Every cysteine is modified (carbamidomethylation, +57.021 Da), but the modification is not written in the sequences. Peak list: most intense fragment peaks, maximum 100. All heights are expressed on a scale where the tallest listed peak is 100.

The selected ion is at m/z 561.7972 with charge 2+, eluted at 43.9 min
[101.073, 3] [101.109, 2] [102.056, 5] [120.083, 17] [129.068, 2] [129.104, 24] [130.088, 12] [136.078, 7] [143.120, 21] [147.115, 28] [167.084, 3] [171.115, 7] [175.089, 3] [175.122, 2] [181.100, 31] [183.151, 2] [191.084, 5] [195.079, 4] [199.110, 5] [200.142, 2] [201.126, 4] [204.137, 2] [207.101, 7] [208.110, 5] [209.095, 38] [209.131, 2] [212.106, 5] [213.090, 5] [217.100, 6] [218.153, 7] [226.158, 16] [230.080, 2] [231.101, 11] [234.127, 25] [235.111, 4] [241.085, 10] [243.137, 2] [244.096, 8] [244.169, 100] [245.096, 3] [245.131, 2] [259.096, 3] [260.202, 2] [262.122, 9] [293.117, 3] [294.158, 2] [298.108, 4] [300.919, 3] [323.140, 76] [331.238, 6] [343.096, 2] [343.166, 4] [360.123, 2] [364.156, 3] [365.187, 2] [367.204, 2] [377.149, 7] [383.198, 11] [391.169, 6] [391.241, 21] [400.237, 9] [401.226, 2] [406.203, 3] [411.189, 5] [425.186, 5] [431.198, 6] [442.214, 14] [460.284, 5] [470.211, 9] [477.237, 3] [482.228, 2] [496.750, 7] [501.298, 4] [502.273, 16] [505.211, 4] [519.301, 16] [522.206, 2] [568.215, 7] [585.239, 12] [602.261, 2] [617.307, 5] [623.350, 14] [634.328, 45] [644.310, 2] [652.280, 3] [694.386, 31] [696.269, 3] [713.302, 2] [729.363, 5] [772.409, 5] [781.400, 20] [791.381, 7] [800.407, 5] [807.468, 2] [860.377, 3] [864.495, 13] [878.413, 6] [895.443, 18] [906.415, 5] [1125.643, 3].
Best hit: EEGLAYELAK 99%
PTMs: none
Precursor error: +17.3 ppm
Intensity explained: 21%
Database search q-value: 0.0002
Source protein: Arginine--tRNA ligase (argS, A0A2X0RJB0)
Position in protein: 237-246
Protein's organism: Brochothrix thermosphacta
Order not fixed by the main ion series: none
What each peak is:
y1	147.115
y2	218.153
y3	331.238
y4	460.284
y5	623.350
y6	694.386
y7	807.468
y8	864.495
b2	259.096
y1-H2O	129.104
y1-NH3	130.088
y2-H2O	200.142
y2-NH3	201.126
b2-H2O	241.085
b3-H2O	298.108
b4-H2O	411.189
b5-H2O	482.228
a1	102.056
a2	231.101
Imm-K	101.109
Imm-Y	136.078

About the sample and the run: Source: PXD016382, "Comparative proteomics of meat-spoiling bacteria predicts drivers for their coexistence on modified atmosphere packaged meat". Conditions of this sample: material: bacterial cells; medium: meat simulation medium; time: exponential growth phase. Digestion was done with trypsin. The fragmentation method was HCD, and the measurements were made on Q Exactive HF-X.